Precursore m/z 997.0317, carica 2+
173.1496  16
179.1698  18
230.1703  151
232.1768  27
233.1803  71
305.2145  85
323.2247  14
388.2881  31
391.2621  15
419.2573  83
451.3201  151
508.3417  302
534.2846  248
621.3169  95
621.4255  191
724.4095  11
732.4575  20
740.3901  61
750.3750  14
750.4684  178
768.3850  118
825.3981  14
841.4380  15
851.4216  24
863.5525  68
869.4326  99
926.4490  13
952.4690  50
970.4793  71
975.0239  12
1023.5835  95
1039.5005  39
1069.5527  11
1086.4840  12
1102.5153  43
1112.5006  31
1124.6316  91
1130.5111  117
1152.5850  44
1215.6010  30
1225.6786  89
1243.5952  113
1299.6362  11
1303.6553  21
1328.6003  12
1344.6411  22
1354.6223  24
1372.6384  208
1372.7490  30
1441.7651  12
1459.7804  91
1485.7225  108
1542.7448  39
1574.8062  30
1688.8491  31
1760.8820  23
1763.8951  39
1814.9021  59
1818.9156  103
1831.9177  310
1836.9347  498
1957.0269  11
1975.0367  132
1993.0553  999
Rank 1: (tmtpro)-NDSFTTC(cam)IELGK(tmtpro), very high, 99%
Modified residues: a TMTpro tag on the N-terminus, carbamidomethylation on C7 and a TMTpro tag on K12
Calculated mass: 1992.0483 Da
Share of listed intensity explained: 70%
Fragment annotation: 305.2145 whole tag | 391.2621 a(1) | 419.2573 b(1) | 451.3201 y(1) | 508.3417 y(2) | 534.2846 b(2) | 621.3169 b(3) | 621.4255 y(3) | 732.4575 y(4)-18 | 740.3901 a(4) | 750.3750 b(4)-18 | 750.4684 y(4) | 768.3850 b(4) | 841.4380 a(5) | 851.4216 b(5)-18 | 863.5525 y(5) | 869.4326 b(5) | 952.4690 b(6)-18 | 970.4793 b(6) | 1023.5835 y(6) | 1102.5153 a(7) | 1112.5006 b(7)-18 | 1124.6316 y(7) | 1130.5111 b(7) | 1215.6010 a(8) | 1225.6786 y(8) | 1243.5952 b(8) | 1344.6411 a(9) | 1354.6223 b(9)-18 | 1372.6384 b(9) | 1372.7490 y(9) | 1441.7651 y(10)-18 | 1459.7804 y(10) | 1485.7225 b(10) | 1542.7448 b(11) | 1574.8062 y(11) | 1993.0553 precursor

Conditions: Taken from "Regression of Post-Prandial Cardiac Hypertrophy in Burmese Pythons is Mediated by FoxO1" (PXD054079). The sample material stems from Python bivittatus. Proteolysis: trypsin. Mass spectrometer: Q Exactive HF-X. Charge deconvolution was applied to those fragments whose charge was readable.